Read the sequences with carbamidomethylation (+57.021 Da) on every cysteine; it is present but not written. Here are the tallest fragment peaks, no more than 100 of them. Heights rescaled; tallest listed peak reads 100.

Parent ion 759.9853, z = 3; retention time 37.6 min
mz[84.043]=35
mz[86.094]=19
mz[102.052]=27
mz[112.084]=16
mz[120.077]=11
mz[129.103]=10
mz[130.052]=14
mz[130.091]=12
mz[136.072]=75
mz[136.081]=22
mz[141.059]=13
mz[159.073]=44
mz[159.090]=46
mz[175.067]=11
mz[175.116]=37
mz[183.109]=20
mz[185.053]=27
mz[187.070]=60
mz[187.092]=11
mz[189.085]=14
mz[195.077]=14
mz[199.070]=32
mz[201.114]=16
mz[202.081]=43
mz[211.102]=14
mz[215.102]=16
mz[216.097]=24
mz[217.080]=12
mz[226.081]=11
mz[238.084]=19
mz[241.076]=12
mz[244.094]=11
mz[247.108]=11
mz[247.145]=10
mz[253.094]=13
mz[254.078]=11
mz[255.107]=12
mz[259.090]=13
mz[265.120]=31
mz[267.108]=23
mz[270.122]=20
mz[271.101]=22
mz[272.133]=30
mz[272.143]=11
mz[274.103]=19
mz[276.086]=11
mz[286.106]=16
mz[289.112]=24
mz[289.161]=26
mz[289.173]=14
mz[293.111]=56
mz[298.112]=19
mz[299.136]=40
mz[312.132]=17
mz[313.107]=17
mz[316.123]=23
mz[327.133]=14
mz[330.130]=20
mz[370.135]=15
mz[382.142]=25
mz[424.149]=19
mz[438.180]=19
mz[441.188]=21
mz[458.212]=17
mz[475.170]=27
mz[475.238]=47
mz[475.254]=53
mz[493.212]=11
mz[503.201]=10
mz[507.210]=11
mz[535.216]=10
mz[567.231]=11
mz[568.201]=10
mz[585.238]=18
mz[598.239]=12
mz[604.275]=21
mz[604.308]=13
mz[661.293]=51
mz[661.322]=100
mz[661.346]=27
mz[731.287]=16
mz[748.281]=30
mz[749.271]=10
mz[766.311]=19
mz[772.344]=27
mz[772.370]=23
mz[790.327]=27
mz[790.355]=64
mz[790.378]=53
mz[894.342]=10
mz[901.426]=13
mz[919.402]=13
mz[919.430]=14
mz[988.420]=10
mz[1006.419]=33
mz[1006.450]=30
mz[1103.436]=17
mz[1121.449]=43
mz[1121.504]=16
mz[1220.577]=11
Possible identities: {"DASNSQYYEVDSEEGEWNR": "99%"}
Explained intensity: 37%; Bond coverage: 13 of 18; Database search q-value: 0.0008
Annotation: immonium E-18 84.043; immonium E 102.052; immonium R-17 112.084; a2 159.073; immonium W 159.090; y1 175.116; b2 187.070; SNS-18 internal 271.101; y2-17 272.133; b3 274.103; SNS internal 289.112; y2 289.161; b4-18 370.135; y3-17 458.212; b5 475.170; y3 475.238; YEVD internal 507.210; b6-18 585.238; y4 604.275; y5 661.293; b7-18 748.281; b7-17 749.271; b7 766.311; y6-18 772.344; y6 790.355; y7 919.402; y8-18 988.420; y8 1006.419; y9-18 1103.436; y9 1121.449

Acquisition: Sample details: organism: Helicobacter pylori. Cleavage enzyme: trypsin.